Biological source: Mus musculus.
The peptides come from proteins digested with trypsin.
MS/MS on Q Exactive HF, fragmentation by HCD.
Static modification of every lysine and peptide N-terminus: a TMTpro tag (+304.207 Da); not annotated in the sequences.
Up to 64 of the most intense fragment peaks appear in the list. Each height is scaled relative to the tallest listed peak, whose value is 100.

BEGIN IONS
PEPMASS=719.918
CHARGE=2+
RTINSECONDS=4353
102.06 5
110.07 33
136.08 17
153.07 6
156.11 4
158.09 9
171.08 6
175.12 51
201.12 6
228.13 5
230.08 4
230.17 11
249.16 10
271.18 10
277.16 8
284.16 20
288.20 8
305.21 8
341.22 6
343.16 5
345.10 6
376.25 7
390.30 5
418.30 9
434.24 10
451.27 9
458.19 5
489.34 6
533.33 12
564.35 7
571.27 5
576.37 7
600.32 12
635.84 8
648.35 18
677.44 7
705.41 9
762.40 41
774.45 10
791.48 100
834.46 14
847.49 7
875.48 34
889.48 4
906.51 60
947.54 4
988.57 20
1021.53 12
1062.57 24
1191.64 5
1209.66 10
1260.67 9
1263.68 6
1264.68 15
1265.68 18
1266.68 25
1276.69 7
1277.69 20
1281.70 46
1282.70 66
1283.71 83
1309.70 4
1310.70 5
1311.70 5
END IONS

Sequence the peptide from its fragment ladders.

The precursor appears at m/z 719.918 with charge 2+; its neutral mass is 1437.821 Da.

Reading the y ions from the C-terminus, with water plus a proton (19.018) as the start:
y1 175.12: +156.10 = R
y2 288.20: +113.08 = L/I
y3 451.27: +163.07 = Y
y4 564.35: +113.08 = L/I
y5 677.44: +113.09 = L/I
y6 791.48: +114.04 = N
y7 906.51: +115.03 = D
y8 1021.53: +115.02 = D
Last y ion to MH+: 417.30 = L/I with the terminal +304.21

b ladder from the N-terminus, baseline proton = 1.007:
b1 418.30: +417.29 = L/I with the terminal +304.21
b2 533.33: +115.03 = D
b3 648.35: +115.02 = D
b4 762.40: +114.05 = N
b5 875.48: +113.08 = L/I
b6 988.57: +113.09 = L/I
Difference between MH+ less water and the last b ion: 432.25 = an unread stretch

Spectrum assigned to LDDNLLYLR (calc. 1437.815 Da). Telling L from I takes more than these masses.

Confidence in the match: 99%
Fragment annotation: 175.12 y1; 288.20 y2; 451.27 y3; 564.35 y4; 677.44 y5; 791.48 y6; 906.51 y7; 1021.53 y8; 418.30 b1; 533.33 b2; 648.35 b3; 762.40 b4; 875.48 b5; 988.57 b6; 158.09 y1-NH3; 271.18 y2-NH3; 434.24 y3-NH3; 774.45 y6-NH3; 889.48 y7-NH3; 390.30 a1; 847.49 a5; 228.13 int NL; 230.08 int DN; 249.16 int LY-CO; 277.16 int LY; 341.22 int NLL; 343.16 int DNL; 345.10 int DDN; 458.19 int DDNL; 136.08 immonium Y; 305.21 cleaved tag